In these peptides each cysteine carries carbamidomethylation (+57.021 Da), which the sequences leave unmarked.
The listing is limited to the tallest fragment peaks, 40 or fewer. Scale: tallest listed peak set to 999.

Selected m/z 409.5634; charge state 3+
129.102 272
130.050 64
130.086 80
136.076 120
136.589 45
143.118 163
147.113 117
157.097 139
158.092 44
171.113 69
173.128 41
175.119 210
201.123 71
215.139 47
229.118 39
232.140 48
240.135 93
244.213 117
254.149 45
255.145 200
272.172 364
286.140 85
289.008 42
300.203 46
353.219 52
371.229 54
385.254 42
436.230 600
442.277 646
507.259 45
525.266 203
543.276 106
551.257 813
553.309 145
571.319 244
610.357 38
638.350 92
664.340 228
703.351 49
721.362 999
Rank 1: EKLGDIEGIPR, probability 99%
Calculated mass: 1225.6667 Da
Precursor error: +1.4 ppm
Bond coverage: 7 of 10
Protein: Hydroxylamine reductase, putative (EHI_004600, A0A8U0WP49)
Protein positions: 433-443
Precursor neutral mass: 1225.668 Da
Order not shown by the fragments: E1-L3, G4-D5
Assigned peaks: 136.589 is y2^2+, 158.092 is y1-17, 175.119 is y1, 240.135 is b2-18, 255.145 is y2-17, 272.172 is y2, 286.140 is internal LGD, 353.219 is b3-18, 371.229 is b3, 385.254 is y3, 442.277 is y4, 525.266 is b5-18, 543.276 is b5, 553.309 is y5-18, 571.319 is y5, 638.350 is b6-18

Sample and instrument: Material from Entamoeba histolytica HM-1:IMSS was analysed. The sample: strain: HM-1:IMSS; material: trophozoites; genotype: HA-EhRacM overexpression; treatment: DSP crosslinking; medium: BIS medium; extract: anti-HA co-immunoprecipitation eluate. enzyme=trypsin. Spectrometer: Orbitrap Fusion Lumos.